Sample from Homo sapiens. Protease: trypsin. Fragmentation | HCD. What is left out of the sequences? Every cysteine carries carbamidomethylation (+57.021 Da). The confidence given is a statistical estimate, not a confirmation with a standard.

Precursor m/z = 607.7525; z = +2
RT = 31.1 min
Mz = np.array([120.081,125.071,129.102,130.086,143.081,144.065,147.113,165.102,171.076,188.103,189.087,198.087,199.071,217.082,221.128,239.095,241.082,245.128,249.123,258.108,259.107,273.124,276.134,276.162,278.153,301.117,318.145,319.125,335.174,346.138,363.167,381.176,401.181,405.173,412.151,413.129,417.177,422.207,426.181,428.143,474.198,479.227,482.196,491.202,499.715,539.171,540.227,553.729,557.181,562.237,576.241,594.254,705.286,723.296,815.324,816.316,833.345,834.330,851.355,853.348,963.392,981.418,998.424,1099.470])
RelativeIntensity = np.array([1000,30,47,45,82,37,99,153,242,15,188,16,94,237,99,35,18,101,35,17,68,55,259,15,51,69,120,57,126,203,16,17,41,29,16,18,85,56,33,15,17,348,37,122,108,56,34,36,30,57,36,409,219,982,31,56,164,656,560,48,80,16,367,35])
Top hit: N[Deamidated]TFQEDGSGMK [99%]
Calculated monoisotopic mass: 1213.4921 Da | Protein match: Protein Smaug homolog 2 (SAMD4B, Q5PRF9)
Fragment annotation: [(120.081, "immonium F"), (723.296, "y7"), (834.330, "y8-NH3"), (851.355, "y8"), (594.254, "y6"), (998.424, "y9"), (479.227, "y5"), (276.134, "int(FQ)"), (217.082, "b2"), (705.286, "y7-H2O"), (346.138, "b3-H2O"), (189.087, "a2"), (833.345, "y8-H2O"), (335.174, "y3"), (491.202, "y9-NH3(2+)"), (318.145, "y3-NH3"), (499.715, "y9(2+)"), (221.128, "int(TF-CO)"), (147.113, "y1"), (199.071, "b2-H2O"), (417.177, "y8-H2O(2+)"), (422.207, "y4"), (278.153, "y2"), (129.102, "y1-H2O"), (130.086, "y1-NH3"), (576.241, "y6-H2O"), (1099.470, "y10"), (249.123, "int(TF)"), (426.181, "y8(2+)"), (405.173, "int(FQE)"), (474.198, "b4-H2O"), (258.108, "int(QE)")]